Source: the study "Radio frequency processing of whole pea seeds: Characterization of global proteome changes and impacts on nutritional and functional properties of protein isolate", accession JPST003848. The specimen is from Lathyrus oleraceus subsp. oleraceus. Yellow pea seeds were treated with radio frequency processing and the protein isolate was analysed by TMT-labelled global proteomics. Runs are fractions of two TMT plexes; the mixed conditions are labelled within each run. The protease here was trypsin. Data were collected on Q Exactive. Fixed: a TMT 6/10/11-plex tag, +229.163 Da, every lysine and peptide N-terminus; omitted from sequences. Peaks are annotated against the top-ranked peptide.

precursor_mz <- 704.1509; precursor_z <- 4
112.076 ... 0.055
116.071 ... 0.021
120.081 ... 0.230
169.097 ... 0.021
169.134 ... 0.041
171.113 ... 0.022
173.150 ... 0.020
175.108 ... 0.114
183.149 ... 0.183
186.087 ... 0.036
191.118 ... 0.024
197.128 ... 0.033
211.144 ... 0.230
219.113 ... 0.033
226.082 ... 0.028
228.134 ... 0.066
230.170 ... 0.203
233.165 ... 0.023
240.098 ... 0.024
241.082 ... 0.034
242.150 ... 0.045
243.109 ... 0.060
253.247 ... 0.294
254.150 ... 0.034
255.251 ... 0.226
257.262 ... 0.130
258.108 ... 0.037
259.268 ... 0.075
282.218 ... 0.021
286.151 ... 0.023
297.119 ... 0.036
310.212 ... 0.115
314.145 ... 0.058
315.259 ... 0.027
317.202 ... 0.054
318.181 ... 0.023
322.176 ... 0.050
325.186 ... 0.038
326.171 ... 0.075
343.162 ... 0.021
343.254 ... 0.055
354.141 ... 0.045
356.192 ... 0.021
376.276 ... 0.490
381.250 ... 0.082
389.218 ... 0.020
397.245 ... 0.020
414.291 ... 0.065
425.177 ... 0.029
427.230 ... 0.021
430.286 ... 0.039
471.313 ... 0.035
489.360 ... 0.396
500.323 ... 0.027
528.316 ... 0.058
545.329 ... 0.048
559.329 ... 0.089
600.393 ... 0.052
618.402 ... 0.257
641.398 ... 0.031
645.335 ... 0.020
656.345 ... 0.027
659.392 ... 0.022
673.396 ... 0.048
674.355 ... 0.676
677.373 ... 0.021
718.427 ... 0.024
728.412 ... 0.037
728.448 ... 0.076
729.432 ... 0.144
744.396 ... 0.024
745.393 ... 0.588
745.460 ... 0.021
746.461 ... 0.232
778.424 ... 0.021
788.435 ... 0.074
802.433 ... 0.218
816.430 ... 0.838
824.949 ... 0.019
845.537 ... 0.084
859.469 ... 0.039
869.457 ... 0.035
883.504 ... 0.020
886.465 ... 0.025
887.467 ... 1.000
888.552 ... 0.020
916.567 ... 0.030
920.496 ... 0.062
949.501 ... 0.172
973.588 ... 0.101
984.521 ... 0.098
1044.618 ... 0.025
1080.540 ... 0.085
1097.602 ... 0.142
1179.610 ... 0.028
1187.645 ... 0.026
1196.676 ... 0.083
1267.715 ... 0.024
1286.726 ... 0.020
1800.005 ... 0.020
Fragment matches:
Imm-F: 120.081
int. AP: 169.097
int. VA: 171.113
int. PL-CO: 183.149
int. NA: 186.087
int. AF-CO: 191.118
int. PL: 211.144
int. AF: 219.113
int. VQ: 228.134
intact tag: 230.170
int. QE-H2O: 240.098
int. LQ: 242.150
int. QN: 243.109
int. QE: 258.108
int. PLV: 310.212
int. QNA: 314.145
b1+: 317.202
int. VAF: 318.181
int. LQN: 356.192
y1+: 376.276
int. APLV: 381.250
int. FLQ: 389.218
int. LQNA: 427.230
b2+: 430.286
y2+: 489.360
int. PLVAF: 528.316
b3+: 559.329
y3-H2O+: 600.393
y3+: 618.402
int. PLVAFL: 641.398
b4-H2O+: 656.345
b4+: 674.355
y4-H2O+: 728.448
y4-NH3+: 729.432
b5+: 745.393
y4+: 746.461
a6+: 788.435
b6+: 816.430
y5+: 845.537
a7+: 859.469
b7-H2O+: 869.457
b7+: 887.467
y6+: 916.567
y7+: 973.588
b8+: 984.521
y8+: 1044.618
b9+: 1097.602
b10+: 1196.676
b11+: 1267.715
y10+: 1286.726
Sequences that fit:
1. SLEDAAAPLVAFLQNAGAVQELK (99%)
Modified residues: only the fixed ones
Elemental formula: C121[13C]8H211N29[15N]2O38
Calculated monoisotopic mass: 2812.5740 Da
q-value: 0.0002
Observed mass: 2812.574 Da
Order taken from the database: F12-L13, Q14-N15